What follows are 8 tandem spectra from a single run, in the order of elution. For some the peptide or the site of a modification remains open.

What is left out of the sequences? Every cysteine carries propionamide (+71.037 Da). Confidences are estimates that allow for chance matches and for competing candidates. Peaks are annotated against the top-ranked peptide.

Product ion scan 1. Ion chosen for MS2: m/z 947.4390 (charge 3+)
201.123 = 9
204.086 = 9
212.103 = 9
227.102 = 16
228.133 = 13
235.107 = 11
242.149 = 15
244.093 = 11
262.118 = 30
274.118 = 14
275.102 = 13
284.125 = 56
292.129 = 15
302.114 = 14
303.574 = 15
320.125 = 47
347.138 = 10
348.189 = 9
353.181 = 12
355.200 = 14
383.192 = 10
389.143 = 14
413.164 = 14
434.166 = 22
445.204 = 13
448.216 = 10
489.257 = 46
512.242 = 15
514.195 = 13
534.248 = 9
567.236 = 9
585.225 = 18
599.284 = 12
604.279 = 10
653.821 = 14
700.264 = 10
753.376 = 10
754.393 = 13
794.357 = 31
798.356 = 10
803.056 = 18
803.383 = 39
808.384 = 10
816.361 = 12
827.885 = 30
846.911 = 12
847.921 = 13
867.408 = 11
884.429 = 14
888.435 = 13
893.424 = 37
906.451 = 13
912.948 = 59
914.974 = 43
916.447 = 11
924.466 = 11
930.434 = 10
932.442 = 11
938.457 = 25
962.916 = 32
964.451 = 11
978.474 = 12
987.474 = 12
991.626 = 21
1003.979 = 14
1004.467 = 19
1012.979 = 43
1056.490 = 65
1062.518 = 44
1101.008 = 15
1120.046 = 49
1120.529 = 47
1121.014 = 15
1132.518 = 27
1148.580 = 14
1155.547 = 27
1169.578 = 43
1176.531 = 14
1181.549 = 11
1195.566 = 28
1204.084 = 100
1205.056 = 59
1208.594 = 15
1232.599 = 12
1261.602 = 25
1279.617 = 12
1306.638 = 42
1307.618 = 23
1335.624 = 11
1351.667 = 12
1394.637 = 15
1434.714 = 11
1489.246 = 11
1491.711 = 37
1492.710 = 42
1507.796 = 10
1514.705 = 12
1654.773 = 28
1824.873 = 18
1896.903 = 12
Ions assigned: y3 +WQR 489.257, y4 +D 604.279, y5 +W(kyn) 794.357, y6 +V 893.424, y7 +Y 1056.490, y8 +L 1169.578, y9 +H 1306.638, y9²⁺ 653.821, y10 +Q 1434.714, y11 +G 1491.711, y12 +Y 1654.773, y12²⁺ 827.885, y13²⁺ +L 884.429, y14 +G 1824.873, y14²⁺ 912.948, y16²⁺ +EA 1012.979, y17²⁺ +V 1062.518, y18²⁺ +D 1120.046, y19²⁺ +A 1155.547, y20²⁺ +P 1204.084, b3 +DGF 320.125, b4 +N 434.166, b8 816.361, b21²⁺ 1176.531, y16-H2O²⁺ 1003.979, y16-NH3²⁺ 1004.467, y20-NH3²⁺ 1195.566, b3-H2O 302.114, b5-NH3 514.195, b6-NH3 585.225, b7-NH3 700.264, b8-H2O 798.356, a3 292.129, int(NP) 212.103, int(AGL) 242.149, int(FN) 262.118, int(PAD) 284.125, int(PADV) 383.192, y11+i 1492.710
Assignment: DGFNPADVEAGLYGQHLYVW(kyn)DWQR, highly likely, 90%

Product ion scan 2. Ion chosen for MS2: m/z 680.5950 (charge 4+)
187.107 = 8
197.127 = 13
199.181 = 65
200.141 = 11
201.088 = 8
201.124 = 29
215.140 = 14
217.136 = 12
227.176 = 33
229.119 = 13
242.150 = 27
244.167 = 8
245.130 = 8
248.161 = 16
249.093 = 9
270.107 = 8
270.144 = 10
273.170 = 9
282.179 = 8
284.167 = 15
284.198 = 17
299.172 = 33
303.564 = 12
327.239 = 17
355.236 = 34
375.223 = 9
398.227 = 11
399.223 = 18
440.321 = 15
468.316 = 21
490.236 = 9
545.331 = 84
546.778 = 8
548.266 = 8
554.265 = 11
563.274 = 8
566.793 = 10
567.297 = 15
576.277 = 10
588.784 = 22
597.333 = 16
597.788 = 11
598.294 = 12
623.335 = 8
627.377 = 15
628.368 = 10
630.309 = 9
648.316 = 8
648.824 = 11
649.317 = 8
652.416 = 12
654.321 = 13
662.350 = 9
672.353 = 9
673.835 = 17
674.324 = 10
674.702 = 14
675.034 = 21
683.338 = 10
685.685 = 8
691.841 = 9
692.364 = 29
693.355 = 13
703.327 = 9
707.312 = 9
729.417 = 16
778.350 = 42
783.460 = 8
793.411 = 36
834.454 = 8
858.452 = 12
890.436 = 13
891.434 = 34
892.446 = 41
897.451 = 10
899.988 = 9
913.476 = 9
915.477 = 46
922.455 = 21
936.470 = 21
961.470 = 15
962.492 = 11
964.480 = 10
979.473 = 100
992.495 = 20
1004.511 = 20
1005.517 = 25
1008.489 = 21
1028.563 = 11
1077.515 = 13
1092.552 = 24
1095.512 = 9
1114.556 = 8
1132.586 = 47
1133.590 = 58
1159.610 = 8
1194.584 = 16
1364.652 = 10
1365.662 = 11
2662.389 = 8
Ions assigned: y2 +TK 248.161, y5 +PSI 545.331, y5²⁺ 273.170, y6 +M(ox) 692.364, y7 +T 793.411, y8 +E 922.455, y9 +G 979.473, y9²⁺ 490.236, y10 +L 1092.552, y10²⁺ 546.778, b3 +GLQ 299.172, b8 834.454, b9 +C 1008.489, b10 +S 1095.512, b10²⁺ 548.266, b11 +V 1194.584, b12²⁺ +T 648.316, b13²⁺ +S 691.841, y6-CH4SO 628.368, y7-CH4SO 729.417, y8-CH4SO 858.452, y9-CH4SO 915.477, y9-H2O 961.470, y10-CH4SO 1028.563, b10-H2O 1077.515, b11-H2O²⁺ 588.784, b13-H2O 1364.652, b13-NH3 1365.662, b13-NH3²⁺ 683.338, b17-NH3²⁺ 890.436, int(PSIT) 399.223
Assignment: GLQVVEHACSVTSLMLGETM(ox)PSITK with an M+1 precursor, almost certain, 99%

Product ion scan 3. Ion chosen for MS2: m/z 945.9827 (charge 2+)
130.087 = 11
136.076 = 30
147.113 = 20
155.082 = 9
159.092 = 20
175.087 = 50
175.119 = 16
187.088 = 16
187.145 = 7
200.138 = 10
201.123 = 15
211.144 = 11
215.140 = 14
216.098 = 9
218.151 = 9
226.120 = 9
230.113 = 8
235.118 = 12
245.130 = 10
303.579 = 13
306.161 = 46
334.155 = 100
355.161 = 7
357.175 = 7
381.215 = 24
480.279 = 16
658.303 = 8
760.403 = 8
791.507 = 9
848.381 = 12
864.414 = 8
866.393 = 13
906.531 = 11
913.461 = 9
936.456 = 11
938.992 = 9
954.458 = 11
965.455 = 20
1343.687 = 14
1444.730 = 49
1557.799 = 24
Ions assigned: y1 +K 147.113, y2 +A 218.151, y3 +Y 381.215, y4 +V 480.279, y7 +VLV 791.507, y8 +D 906.531, y13 1343.687, y14 +T 1444.730, y15 +I 1557.799, b2 +FW 334.155, y1-NH3 130.087, y2-H2O 200.138, y2-NH3 201.123, a2 306.161, int(GP) 155.082, int(IT-CO) 187.145, int(IT) 215.140, Y immonium 136.076, W immonium 159.092
Assignment: FWITN(-nh3)GPDADVLVVYAK, more likely than not, 70%

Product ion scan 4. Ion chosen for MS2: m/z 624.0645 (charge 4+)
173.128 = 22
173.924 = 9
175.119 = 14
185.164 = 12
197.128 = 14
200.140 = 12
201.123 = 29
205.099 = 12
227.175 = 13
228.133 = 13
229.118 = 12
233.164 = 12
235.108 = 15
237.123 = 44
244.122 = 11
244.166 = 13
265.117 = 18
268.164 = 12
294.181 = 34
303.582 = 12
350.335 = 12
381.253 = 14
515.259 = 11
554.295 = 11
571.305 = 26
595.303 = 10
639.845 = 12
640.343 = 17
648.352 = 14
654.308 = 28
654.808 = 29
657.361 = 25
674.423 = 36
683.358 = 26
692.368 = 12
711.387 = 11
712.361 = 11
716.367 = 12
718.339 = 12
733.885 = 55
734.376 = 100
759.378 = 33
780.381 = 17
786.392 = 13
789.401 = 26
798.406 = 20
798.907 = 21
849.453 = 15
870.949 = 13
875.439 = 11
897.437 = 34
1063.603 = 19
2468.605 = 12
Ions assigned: y2 +FK 294.181, y6 674.423, y9 +CSK 1063.603, y11²⁺ +SQ 639.845, y12²⁺ +S 683.358, y13²⁺ +T 733.885, y14²⁺ +E 798.406, b5 571.305, b6 +Y 734.376, b7 +Y 897.437, y14-H2O²⁺ 789.401, y15-H2O²⁺ 870.949, b6-H2O 716.367, int(PGI) 268.164, y11²⁺+i 640.343, y14²⁺+i 798.907
Assignment: KLVDDYYETSSQCSKPGIIFK with an M+1 precursor, highly likely, 90%

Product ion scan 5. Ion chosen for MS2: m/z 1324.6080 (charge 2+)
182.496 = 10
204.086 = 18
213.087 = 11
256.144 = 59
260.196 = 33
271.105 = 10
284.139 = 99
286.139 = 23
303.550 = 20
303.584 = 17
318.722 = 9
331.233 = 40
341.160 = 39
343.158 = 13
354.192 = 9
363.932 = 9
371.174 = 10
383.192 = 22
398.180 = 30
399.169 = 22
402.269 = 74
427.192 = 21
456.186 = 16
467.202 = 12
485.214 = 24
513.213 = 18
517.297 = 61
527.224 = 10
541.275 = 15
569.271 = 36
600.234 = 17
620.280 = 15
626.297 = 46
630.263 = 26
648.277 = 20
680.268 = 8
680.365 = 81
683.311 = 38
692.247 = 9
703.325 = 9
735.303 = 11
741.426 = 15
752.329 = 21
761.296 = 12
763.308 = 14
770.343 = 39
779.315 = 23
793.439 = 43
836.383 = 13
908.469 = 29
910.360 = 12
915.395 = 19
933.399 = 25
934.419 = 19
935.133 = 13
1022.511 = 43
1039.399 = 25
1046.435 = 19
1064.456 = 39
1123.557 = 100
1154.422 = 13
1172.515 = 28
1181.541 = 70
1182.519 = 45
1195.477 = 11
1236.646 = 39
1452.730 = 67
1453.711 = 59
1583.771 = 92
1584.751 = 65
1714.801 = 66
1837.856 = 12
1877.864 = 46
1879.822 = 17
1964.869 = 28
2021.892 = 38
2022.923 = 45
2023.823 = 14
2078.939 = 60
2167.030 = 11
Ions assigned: y2 +LK 260.196, y3 +A 331.233, y4 +A 402.269, y5 +D 517.297, y6 +Y 680.365, y7 +I 793.439, y8 +D 908.469, y9 +N 1022.511, y10 +T 1123.557, y11 +L 1236.646, y13 +ES 1452.730, y14 +M 1583.771, y15 +M 1714.801, y16 +Y 1877.864, y17 +S 1964.869, y18 +G 2021.892, y19 +G 2078.939, y21²⁺ +PW 1181.541, b3 +VAD 286.139, b4 +P 383.192, b5 +W 569.271, b6 +G 626.297, b7 +G 683.311, b8 +S 770.343, b9 +Y 933.399, b10 +M 1064.456, b11 +M 1195.477, y21-H2O²⁺ 1172.515, b8-H2O 752.329, b9-H2O 915.395, b10-H2O 1046.435, a5 541.275, int(DP) 213.087, int(PW-CO) 256.144, int(PW) 284.139, int(PWG) 341.160, int(NDI) 343.158, int(PWGG) 398.180, int(DPWG) 456.186, int(PWGGS) 485.214, int(PWGGSY) 648.277
Assignment: VADPWGGSYMMESLTNDIYDAALK with an M+1 precursor, almost certain, 99%

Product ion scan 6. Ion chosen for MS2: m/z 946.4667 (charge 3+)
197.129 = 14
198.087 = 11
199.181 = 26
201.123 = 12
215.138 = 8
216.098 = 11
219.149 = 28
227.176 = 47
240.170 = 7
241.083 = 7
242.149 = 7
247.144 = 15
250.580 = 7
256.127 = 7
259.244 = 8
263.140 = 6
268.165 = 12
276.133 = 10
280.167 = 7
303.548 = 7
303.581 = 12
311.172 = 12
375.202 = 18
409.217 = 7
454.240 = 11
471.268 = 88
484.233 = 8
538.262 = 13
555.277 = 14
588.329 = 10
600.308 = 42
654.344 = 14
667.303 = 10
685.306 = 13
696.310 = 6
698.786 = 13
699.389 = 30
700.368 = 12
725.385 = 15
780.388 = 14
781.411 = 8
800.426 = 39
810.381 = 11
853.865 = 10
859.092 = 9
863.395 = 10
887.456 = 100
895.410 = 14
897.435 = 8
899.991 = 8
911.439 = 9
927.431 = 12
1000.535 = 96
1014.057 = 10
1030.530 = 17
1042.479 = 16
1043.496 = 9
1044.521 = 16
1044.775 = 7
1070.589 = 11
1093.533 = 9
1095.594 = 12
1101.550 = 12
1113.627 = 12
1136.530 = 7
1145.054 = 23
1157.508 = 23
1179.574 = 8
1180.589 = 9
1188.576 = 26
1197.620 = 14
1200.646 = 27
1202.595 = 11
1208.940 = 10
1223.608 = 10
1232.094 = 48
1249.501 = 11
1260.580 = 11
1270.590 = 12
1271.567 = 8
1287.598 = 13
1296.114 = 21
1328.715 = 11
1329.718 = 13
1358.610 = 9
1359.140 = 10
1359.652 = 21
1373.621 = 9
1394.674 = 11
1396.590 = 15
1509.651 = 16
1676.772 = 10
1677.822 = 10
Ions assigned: y4 471.268, y5 +E 600.308, y6 +V 699.389, y7 +T 800.426, y8 +S 887.456, y9 +I 1000.535, y10 +I 1113.627, y11 +S 1200.646, y12 +Q 1328.715, y18²⁺ 1044.521, y19²⁺ +N 1101.550, y20²⁺ +S 1145.054, y21²⁺ +S 1188.576, y22²⁺ +S 1232.094, y23²⁺ +Q 1296.114, b2 +VF 247.144, b3 +Q 375.202, b11 1249.501, b12 +F 1396.590, b13 +I 1509.651, y4-NH3 454.240, y20-NH3²⁺ 1136.530, y21-H2O²⁺ 1179.574, y23-NH3²⁺ 1287.598, a2 219.149, int(QS-H2O) 198.087, int(II-CO) 199.181, int(SI) 201.123, int(QS) 216.098, int(II) 227.176, int(IQ) 242.149, int(FQ) 276.133, y12+i 1329.718
Assignment: VFQSSSNYAENFIQSIISTVEPAQR, carrying a sodium ion in place of a proton (+21.982 Da) at an undetermined site, highly likely, 90%

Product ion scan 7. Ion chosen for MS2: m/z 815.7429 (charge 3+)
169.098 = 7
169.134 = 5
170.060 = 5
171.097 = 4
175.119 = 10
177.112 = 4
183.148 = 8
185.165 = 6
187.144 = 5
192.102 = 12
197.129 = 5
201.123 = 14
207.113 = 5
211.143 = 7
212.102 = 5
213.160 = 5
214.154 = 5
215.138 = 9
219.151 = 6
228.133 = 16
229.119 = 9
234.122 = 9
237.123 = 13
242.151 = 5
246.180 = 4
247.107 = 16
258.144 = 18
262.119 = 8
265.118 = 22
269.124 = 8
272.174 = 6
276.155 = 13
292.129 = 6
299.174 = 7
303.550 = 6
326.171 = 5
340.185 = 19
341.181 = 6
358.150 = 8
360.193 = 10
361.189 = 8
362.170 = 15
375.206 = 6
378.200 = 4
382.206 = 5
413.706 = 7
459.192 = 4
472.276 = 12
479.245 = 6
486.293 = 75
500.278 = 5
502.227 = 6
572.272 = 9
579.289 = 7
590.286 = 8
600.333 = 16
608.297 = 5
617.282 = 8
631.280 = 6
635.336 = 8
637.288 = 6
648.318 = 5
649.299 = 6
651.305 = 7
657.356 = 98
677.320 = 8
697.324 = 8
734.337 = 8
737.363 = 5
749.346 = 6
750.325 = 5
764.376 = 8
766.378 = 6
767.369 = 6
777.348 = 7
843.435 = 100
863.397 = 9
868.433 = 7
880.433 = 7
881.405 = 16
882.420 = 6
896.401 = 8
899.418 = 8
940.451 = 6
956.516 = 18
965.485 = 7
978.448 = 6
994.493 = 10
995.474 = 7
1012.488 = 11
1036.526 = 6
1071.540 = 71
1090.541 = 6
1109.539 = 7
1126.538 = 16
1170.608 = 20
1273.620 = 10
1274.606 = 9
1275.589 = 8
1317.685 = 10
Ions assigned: y2 +EK 276.155, y4 +PL 486.293, y5 +N 600.333, y6 +G 657.356, y7 +W 843.435, y8 +I 956.516, y9 +D 1071.540, y10 +V 1170.608, y11 +F 1317.685, b2 +YT 265.118, b3 +I 378.200, b4 +T 479.245, b5 +E 608.297, b8 +SGF 899.418, b9 +L 1012.488, b10 +N 1126.538, b11 +F 1273.620, y2-H2O 258.144, y7-NH3²⁺ 413.706, b2-H2O 247.107, b3-H2O 360.193, b5-H2O 590.286, b6-H2O 677.320, b7-H2O 734.337, b8-H2O 881.405, b9-H2O 994.493, a2 237.123, int(PL-CO) 183.148, int(TI-CO) 187.144, int(TI-H2O) 197.129, int(DI-CO) 201.123, int(PL) 211.143, int(NP) 212.102, int(TI) 215.138, int(LN) 228.133, int(DI) 229.119, int(NF-CO) 234.122, int(NF) 262.119, int(GNP) 269.124, int(SGF) 292.129, int(PLE) 340.185, int(WGN) 358.150, int(NFV) 361.189, int(FVD) 362.170, int(GNPL) 382.206
Assignment: YTITESGFLNFVDIWGNPLEK with an M+2 precursor, highly likely, 95%

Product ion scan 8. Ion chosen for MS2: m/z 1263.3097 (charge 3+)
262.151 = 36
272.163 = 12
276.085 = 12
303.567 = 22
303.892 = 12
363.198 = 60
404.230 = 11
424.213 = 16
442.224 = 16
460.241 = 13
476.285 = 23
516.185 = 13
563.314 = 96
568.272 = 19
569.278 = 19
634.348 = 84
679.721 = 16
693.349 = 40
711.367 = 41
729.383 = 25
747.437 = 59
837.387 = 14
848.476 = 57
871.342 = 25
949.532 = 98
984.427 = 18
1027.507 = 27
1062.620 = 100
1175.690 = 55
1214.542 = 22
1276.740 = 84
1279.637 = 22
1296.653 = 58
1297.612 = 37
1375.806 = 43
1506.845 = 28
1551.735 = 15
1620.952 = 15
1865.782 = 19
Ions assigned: y2 +SR 262.151, y3 +T 363.198, y4 +L 476.285, y5 +S 563.314, y6 +A 634.348, y7 +L 747.437, y8 +T 848.476, y9 +T 949.532, y10 +I 1062.620, y11 +L 1175.690, y12 +T 1276.740, y13 +V 1375.806, y14 +M 1506.845, b3 +SLA 272.163, b5 +ST 460.241, b8 +PTA 729.383, b11 +PSN 1027.507, b14 +PAT 1296.653, b5-H2O 442.224, b8-H2O 711.367, b14-NH3 1279.637, int(PTAPSN) 568.272, int(PTAPSN)+i 569.278
Assignment: SLASTPTAPSNPATPDNASQEELMVTLITTLASLTSR with an M+2 precursor, highly likely, 90%; alternatively SLASTPTAPSNPATPDN(deam)ASQEELMVTLITTLASLTSR with an M+1 precursor, less likely, 5%

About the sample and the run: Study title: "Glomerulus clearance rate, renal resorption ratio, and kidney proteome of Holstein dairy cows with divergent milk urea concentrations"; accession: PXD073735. Origin (species): Bos taurus. Recorded for this sample: strain: German Holstein; material: kidney cortex and medulla; medium: total mixed ration, 15% crude protein. The enzyme used for digestion was trypsin. Mass spectrometer used: Q Exactive HF.